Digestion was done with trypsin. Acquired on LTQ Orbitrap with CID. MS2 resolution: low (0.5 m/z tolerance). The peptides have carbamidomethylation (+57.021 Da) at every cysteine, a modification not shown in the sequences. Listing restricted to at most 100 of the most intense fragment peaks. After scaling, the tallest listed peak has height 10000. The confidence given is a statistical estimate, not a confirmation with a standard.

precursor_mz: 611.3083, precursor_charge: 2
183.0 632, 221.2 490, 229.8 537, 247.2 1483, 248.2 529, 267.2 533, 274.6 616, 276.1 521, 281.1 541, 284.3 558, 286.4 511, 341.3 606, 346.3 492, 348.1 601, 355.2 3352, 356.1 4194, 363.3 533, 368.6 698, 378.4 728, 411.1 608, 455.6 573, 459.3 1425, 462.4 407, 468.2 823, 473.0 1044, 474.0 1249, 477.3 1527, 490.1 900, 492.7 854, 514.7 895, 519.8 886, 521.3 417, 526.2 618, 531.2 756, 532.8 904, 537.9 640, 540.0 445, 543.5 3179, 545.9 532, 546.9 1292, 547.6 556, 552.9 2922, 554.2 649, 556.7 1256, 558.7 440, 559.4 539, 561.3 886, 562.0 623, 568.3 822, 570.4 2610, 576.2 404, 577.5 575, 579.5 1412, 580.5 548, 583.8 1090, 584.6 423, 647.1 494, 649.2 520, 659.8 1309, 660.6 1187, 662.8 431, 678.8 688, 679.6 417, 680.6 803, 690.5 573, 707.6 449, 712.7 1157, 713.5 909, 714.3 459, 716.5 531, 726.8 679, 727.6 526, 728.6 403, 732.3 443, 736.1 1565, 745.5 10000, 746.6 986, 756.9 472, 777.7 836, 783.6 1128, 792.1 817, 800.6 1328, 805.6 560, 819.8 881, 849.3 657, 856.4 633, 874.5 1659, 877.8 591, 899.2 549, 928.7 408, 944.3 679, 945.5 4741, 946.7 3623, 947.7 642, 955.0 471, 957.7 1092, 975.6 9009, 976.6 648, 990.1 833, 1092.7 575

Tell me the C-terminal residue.
Lysine (K)

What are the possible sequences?
VM[Oxidation]TEPTALSEK
Conf.: confident

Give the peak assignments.
745.5 (y7), 975.6 (y9), 874.5 (y8), 477.3 (b4), 247.2 (b2), 459.3 (y4-NH3 or b4-H2O), 746.6 (y7 13C), 976.6 (y9 13C), 856.4 (y8-H2O), 363.3 (y3), 346.3 (y3-NH3)